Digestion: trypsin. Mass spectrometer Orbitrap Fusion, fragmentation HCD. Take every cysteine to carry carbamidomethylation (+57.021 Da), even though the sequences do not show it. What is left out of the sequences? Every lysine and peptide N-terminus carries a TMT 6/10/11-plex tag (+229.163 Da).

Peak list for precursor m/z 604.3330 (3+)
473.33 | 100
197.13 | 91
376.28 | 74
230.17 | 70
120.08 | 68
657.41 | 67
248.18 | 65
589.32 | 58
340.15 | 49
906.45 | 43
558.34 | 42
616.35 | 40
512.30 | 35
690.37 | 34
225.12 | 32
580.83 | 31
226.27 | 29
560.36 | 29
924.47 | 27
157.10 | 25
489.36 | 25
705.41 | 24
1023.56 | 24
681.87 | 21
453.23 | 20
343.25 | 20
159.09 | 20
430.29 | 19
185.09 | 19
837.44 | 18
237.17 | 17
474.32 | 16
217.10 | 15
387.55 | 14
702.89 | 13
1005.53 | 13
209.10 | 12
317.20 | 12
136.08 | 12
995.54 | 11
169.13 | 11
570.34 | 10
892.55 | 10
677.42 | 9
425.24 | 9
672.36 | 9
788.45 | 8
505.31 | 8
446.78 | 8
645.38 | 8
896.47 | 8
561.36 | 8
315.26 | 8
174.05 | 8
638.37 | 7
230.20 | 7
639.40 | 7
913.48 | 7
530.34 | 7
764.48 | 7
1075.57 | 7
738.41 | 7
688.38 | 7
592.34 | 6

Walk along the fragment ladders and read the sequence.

Precursor record: m/z 604.3330 | charge 3+ | neutral mass 1809.977 Da.

Series: y; read from: C-terminus; start: water plus a proton (19.018):
y1 376.28: +357.26 = K(+229.16)
y2 473.33: +97.05 = P
y3 560.36: +87.03 = S
y4 657.41: +97.05 = P
y5 788.45: +131.04 = M
Interval from the last y ion to the full peptide (MH+): 1022.53 = an unresolved gap

b series from the N-terminal end, starting value H+ (1.007):
b1 343.25: +342.24 = L/I with the terminal +229.16
b3 589.32: +246.07 = a gap (could be D + M, in either order)
b4 690.37: +101.05 = T
b5 837.44: +147.07 = F
b6 924.47: +87.03 = S

Across the two ladders, b 924.47 to the complement of y 788.45: 99.07 = V

Reading, N- to C-terminus: L<246.07>TFSVMPSPK (unresolved stretches are given as masses). L = Leu or Ile.

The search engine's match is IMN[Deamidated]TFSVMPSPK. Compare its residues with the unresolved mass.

246.07: MN[Deamidated], 246.067 by calculation
Calculated mass 1809.977 Da; observed 1809.977 Da.

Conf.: very high
Fragment ions:
376.28	y1
473.33	y2
237.17	y2^2
560.36	y3
657.41	y4
788.45	y5
343.25	b1
589.32	b3
690.37	b4
837.44	b5
924.47	b6
639.40	y4-18
672.36	b4-18
906.45	b6-18
1005.53	b7-18
315.26	a1
896.47	a6
120.08	Imm-F
230.17	intact tag